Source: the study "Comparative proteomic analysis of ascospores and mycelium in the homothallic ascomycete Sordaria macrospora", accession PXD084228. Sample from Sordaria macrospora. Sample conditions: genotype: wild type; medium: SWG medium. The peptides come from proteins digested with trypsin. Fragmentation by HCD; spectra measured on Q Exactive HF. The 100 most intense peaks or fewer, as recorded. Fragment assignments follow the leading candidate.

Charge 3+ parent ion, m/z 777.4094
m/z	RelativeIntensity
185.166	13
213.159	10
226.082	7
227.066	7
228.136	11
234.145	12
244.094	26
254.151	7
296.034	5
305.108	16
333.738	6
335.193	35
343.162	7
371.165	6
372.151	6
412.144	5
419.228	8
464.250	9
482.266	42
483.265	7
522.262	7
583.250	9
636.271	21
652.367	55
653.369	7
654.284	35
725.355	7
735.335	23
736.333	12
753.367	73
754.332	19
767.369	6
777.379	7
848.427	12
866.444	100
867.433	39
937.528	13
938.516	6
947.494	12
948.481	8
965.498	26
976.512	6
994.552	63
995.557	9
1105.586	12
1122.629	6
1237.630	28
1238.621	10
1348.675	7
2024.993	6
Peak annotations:
185.166 VL-CO internal
213.159 VL internal
226.082 b2-H2O
227.066 b2-NH3
228.136 VQ internal
234.145 y2
244.094 b2
335.193 y3
343.162 VQD internal
372.151 QDQ internal
419.228 TGIF internal
464.250 y4-H2O
482.266 y4
583.250 b5
636.271 b6-H2O
652.367 y6
653.369 y6 13C
654.284 b6
725.355 a7
735.335 b7-H2O
736.333 b7-H2O 13C
753.367 b7
848.427 b8-H2O
866.444 b8
937.528 y9
947.494 b9-H2O
948.481 b9-NH3
965.498 b9
994.552 y10
995.557 y10 13C
1105.586 y11-NH3
1122.629 y11
1237.630 y12
1348.675 y13-NH3
Leading candidate: ENHTTAVLVQDQGAITGIFTSK
How sure: secure
Modified residues: none; Formula: C101H164N28O35; Precursor mass error: +6.4 ppm; Share of listed intensity explained: 82%; Bond coverage: 14 of 21; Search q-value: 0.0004; Protein: Ribosomal protein subunit S4 (SMACR_06066, A0A8S8ZKZ9); Location: 299-320; Precursor neutral mass: 2329.206 Da